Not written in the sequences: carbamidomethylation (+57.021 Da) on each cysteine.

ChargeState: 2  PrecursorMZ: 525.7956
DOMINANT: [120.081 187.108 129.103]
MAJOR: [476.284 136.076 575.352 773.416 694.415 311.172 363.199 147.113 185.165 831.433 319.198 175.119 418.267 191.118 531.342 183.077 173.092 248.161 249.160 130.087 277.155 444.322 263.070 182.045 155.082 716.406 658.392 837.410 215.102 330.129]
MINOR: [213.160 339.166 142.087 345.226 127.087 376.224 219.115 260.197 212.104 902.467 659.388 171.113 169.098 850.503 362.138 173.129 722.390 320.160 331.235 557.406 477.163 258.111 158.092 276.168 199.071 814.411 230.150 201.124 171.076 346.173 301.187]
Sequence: EAGVYIVATK
ID confidence: 99%
Modifications: none | Molecular formula: C48H79N11O15 | Calculated monoisotopic mass: 1049.5757 Da | Mass error: +0.9 ppm | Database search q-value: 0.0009 | Measured neutral mass: 1049.577 Da | Residues whose order the peaks leave open: E1-A2, Y5-I6
Peak annotations:
- 129.103: y1-H2O
- 130.087: y1-NH3
- 136.076: immonium Y
- 147.113: y1
- 173.092: a2
- 183.077: b2-H2O
- 230.150: y2-H2O
- 248.161: y2
- 258.111: b3
- 301.187: y3-H2O
- 319.198: y3
- 320.160: GVY internal
- 339.166: b4-H2O
- 376.224: VYI internal
- 418.267: y4
- 694.415: y6
- 850.503: y8

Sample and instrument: Sample conditions: organism: Clostridium kluyveri-dominated enrichment culture; material: cell pellet; medium: mineral medium. Proteins were proteolysed with trypsin. Instrument = Q Exactive; fragmentation = HCD.